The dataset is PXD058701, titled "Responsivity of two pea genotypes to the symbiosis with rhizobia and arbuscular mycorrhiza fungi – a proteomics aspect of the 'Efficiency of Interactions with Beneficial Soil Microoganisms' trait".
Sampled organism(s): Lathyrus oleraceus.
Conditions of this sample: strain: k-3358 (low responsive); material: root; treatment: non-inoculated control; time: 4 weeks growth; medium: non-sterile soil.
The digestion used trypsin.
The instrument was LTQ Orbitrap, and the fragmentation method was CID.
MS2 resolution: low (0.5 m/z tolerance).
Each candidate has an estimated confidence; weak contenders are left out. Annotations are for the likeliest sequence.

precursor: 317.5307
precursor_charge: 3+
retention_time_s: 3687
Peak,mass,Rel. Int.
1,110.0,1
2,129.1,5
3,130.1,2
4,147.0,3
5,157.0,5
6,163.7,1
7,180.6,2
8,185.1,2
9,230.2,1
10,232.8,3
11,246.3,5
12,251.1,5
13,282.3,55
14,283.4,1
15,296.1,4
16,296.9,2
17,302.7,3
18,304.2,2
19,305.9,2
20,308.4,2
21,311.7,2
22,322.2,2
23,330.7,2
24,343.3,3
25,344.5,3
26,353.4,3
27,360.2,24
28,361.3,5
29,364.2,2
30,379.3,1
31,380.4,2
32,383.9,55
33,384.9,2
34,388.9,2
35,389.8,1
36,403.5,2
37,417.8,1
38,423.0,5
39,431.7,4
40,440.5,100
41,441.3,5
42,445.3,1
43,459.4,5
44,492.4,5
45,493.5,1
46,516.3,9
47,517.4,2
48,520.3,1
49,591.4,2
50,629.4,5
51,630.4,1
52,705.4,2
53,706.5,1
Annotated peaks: 147.0 is y1 +K | 246.3 is y2 +V | 360.2 is y3 +N | 459.4 is y4 +V | 516.3 is y5 +G | 629.4 is y6 +L | 383.9 is y7++ +H | 440.5 is y8++ +L | 185.1 is b2 +AL | 322.2 is b3 +H | 492.4 is b5 +LG | 591.4 is b6 +V | 705.4 is b7 +N | 353.4 is b7++ | 129.1 is y1-H2O | 343.3 is y3-NH3 | 361.3 is y3 isotope | 493.5 is b5 isotope | 517.4 is y5 isotope | 630.4 is y6 isotope
Suggested sequence: ALHLGVNVK - 0.99
Precursor mass error: -0.7 ppm | Bonds covered: 8 of 8 | Precursor neutral mass: 949.570 Da | Residues whose order the peaks leave open: none